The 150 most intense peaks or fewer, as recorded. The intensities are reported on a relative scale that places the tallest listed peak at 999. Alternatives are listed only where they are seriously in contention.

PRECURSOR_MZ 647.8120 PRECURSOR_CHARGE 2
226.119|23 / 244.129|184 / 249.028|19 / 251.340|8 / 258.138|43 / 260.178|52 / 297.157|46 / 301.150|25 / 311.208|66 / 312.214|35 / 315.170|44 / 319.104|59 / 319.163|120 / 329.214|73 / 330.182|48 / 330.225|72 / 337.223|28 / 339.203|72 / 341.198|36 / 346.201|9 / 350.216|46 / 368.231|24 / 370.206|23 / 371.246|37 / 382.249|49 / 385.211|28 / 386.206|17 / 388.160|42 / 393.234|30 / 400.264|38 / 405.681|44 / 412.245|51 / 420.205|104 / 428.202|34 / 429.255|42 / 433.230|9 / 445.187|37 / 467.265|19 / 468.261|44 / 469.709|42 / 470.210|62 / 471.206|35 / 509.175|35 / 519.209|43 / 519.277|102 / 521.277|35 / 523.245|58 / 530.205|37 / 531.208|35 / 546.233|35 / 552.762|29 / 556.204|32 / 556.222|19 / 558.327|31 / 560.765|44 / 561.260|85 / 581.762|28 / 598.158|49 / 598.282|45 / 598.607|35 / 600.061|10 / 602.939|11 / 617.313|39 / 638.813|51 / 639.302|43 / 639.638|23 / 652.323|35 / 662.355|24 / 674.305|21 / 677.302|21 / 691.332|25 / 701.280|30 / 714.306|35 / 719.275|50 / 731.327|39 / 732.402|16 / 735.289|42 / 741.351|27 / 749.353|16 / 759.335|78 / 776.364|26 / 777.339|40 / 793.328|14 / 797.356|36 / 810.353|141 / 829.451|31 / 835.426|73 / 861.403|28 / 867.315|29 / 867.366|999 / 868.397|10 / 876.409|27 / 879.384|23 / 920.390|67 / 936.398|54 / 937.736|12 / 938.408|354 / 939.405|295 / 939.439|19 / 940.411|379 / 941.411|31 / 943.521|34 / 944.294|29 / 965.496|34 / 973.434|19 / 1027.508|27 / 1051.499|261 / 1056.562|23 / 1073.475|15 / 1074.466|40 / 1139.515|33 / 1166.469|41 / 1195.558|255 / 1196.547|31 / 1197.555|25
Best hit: VGSIAGC(+57.02)MVTDGK
Estimated confidence: secure, 99%
Also possible: none in contention
Mods: carbamidomethylation on C7; Precursor mass error: +2.9 ppm; Matched intensity: 49%; Bonds covered: 8 of 12; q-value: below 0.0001; Protein: Translation initiation factor IF-2 (infB, A5FJF9); Taxon: Flavobacterium johnsoniae
Labelled peaks: 319.163 y3 +DGK, 420.205 y4 +T, 519.277 y5 +V, 810.353 y7 +C(+57.02)M, 405.681 y7++, 867.366 y8 +G, 938.408 y9 +A, 469.709 y9++, 1051.499 y10 +I, 1195.558 y12 +GS, 598.282 y12++, 244.129 b3 +VGS, 301.150 y3-H2O, 793.328 y7-NH3, 920.390 y9-H2O, 560.765 y11-H2O++, 561.260 y11-NH3++, 226.119 b3-H2O, 339.203 b4-H2O, 467.265 b6-H2O, 1073.475 b11-H2O, 638.813 prec-H2O++, 639.302 prec-NH3++, 939.405 y9 M+1

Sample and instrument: Source organism: Flavobacterium johnsoniae. Recorded for this sample: medium: CYE medium. Proteolysis: trypsin. Data acquired on timsTOF Pro.